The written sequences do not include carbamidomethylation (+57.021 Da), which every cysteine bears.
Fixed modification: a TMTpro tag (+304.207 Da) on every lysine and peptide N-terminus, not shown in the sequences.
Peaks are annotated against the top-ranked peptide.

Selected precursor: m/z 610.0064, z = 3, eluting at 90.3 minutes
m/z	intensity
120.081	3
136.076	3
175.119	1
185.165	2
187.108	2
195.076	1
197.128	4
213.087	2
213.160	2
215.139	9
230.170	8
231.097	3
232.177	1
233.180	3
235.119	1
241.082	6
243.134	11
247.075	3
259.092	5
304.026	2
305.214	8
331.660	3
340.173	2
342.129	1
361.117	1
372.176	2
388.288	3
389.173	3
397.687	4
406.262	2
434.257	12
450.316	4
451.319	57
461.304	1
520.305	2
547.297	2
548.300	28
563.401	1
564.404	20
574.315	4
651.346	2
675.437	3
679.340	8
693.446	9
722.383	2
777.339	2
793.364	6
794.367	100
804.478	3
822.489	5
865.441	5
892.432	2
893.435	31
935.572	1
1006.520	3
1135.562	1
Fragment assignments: 451.319 -> y1, 564.404 -> y2, 693.446 -> y3, 822.489 -> y4, 935.572 -> y5, 434.257 -> b1, 548.300 -> b2, 679.340 -> b3, 794.367 -> b4, 893.435 -> b5, 1006.520 -> b6, 1135.562 -> b7, 675.437 -> y3-H2O, 804.478 -> y4-H2O, 777.339 -> b4-NH3, 406.262 -> a1, 520.305 -> a2, 651.346 -> a3, 865.441 -> a5, 185.165 -> int VL-CO, 213.160 -> int VL, 215.139 -> int LE-CO, 231.097 -> int EE-CO, 241.082 -> int EE-H2O, 243.134 -> int LE, 247.075 -> int MD, 259.092 -> int EE, 361.117 -> int NMD, 372.176 -> int LEE, 305.214 -> whole tag
Peptide: ENMDVLEELK, probability 0.99
Modified residues: only the fixed ones; Calculated monoisotopic mass: 1826.9945 Da; Share of listed intensity explained: 84%; Cleavages seen: 9 of 9; From protein: 4-hydroxyphenylpyruvate dioxygenase (Hpd, P32755); Location: 312-321; Precursor neutral mass: 1826.997 Da; Order taken from the database: none

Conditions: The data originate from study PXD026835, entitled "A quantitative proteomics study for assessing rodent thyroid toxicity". Material from Rattus norvegicus was analysed. Experimental condition: strain: Wistar (RjHan:WI), male; material: liver; fraction: 2. Digest: trypsin. Spectra from Q Exactive HF, fragmentation method HCD.